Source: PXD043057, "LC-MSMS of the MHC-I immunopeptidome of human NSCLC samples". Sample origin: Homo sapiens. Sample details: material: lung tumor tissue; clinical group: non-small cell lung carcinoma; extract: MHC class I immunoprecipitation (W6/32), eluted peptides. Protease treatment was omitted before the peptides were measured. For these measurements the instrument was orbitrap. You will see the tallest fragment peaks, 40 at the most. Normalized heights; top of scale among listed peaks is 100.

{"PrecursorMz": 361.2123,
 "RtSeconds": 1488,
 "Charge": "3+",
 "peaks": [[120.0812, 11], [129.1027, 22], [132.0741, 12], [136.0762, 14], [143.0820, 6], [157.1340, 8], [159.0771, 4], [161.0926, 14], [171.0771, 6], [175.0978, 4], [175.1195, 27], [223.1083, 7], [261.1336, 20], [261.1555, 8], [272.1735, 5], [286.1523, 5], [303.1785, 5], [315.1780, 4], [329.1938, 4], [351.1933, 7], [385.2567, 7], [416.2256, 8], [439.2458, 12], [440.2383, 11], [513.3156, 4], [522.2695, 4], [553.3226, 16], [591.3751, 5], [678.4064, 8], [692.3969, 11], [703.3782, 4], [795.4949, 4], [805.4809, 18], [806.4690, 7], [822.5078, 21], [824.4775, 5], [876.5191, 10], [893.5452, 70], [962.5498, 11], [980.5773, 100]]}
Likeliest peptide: TSALRLHQR, 99%
Monoisotopic mass: 1080.6152 Da; Precursor error: -0.1 ppm; Bond coverage: 7 of 8; Source protein: Transmembrane protein 33 (TMEM33, P57088); Protein positions: 65-73; Order not shown by the fragments: L4-R5
Peak annotations: 159.0771 is int(SA), 161.0926 is a2, 171.0771 is b2-H2O, 175.1195 is y1, 286.1523 is y2-NH3, 303.1785 is y2, 440.2383 is y3, 553.3226 is y4, 692.3969 is y5-NH3, 805.4809 is y6-NH3, 822.5078 is y6, 876.5191 is y7-NH3, 893.5452 is y7, 980.5773 is y8